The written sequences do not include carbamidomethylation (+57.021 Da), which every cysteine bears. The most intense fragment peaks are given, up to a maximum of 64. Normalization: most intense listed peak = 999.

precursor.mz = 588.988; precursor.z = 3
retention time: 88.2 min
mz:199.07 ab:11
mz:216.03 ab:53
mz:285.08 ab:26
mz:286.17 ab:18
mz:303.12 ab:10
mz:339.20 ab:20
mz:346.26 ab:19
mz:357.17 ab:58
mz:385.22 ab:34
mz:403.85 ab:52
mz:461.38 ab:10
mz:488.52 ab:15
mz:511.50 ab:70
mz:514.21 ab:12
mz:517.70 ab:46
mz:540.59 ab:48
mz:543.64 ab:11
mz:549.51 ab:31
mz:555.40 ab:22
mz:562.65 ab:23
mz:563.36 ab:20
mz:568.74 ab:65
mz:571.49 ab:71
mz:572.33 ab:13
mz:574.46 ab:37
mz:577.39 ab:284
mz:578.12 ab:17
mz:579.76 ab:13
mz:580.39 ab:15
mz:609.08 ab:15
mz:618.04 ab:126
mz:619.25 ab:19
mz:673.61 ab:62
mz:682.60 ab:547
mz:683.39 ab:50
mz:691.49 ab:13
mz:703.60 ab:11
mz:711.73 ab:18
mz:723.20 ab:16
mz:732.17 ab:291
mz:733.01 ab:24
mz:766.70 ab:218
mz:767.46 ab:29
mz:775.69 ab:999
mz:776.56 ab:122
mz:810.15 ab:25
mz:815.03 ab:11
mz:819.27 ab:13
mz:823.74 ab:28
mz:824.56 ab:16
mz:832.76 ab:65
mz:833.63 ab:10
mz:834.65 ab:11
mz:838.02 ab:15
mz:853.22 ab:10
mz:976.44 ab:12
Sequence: TNSVESLLDDKFIRK
Match confidence: confident, 99%
Close rivals: -
Chemical formula: C77H129N21O26; Theoretical neutral mass: 1763.9418 Da; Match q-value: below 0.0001; Neutral mass: 1763.942 Da; Order not shown by the fragments: S3-V4, L7-D9, D10-R14
Peak assignments: 403.85 y6++, 574.46 y9++, 618.04 y10++, 682.60 y11++, 775.69 y13++, 832.76 y14++, 216.03 b2, 810.15 b14++, 766.70 y13-H2O++, 385.22 b4-NH3, 357.17 b7-H2O++, 732.17 y12++ or b13++

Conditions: The sample was obtained from Staphylococcus aureus subsp. aureus str. Newman. Proteins were cut into peptides with trypsin. Fragmentation technique: CID. Low-resolution MS/MS; allow 0.5 m/z on fragment masses.